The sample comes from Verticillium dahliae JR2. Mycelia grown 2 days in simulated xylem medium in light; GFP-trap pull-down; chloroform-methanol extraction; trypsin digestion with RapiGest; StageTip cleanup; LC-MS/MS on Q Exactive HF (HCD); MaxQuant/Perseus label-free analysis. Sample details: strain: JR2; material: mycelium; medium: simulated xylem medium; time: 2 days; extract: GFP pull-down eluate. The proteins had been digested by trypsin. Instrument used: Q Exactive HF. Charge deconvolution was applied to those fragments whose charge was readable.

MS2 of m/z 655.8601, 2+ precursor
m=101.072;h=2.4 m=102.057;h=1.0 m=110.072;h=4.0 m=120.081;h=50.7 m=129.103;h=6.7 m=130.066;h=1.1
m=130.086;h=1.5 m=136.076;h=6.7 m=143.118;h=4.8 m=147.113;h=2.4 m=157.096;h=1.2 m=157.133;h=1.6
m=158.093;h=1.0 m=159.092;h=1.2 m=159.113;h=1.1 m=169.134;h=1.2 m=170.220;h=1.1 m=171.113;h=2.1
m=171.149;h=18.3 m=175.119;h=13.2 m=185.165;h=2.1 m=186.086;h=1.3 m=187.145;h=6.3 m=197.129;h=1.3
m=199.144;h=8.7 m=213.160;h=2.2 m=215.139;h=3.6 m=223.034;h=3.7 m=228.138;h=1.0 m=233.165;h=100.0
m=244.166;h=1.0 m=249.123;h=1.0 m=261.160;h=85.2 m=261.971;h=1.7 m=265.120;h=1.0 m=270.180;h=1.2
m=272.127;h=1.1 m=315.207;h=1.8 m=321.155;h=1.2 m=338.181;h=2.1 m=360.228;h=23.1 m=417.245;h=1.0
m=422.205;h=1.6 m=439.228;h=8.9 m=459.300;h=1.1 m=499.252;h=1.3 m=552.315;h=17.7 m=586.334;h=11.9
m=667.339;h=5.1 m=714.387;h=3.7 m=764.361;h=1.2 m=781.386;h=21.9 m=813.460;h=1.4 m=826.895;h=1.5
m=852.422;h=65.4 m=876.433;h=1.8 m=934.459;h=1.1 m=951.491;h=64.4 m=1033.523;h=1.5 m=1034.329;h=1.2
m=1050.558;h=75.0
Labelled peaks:
y1 +R 175.119
y2 +Y 338.181
y3 +T 439.228
y4 +I 552.315
y5 +D 667.339
y6 +N 781.386
y7 +A 852.422
y8 +V 951.491
y9 +V 1050.558
b2 +FI 261.160
b3 +V 360.228
b4 +V 459.300
y1-NH3 158.093
y2-NH3 321.155
y3-NH3 422.205
y6-NH3 764.361
y8-NH3 934.459
y9-NH3 1033.523
a2 233.165
internal VA-CO 143.118
internal VA 171.113
internal VV-CO 171.149
internal IV-CO 185.165
internal AN 186.086
internal IT-CO 187.145
internal IT-H2O 197.129
internal VV 199.144
internal IV 213.160
internal IT 215.139
internal TY 265.120
internal VVA 270.180
Imm-F 120.081
Imm-Y 136.076
Hits:
* FIVVANDITYR [very strong]
Mods: none
Theoretical neutral mass: 1309.7030 Da
Bonds covered: 9 of 10
Measured neutral mass: 1309.706 Da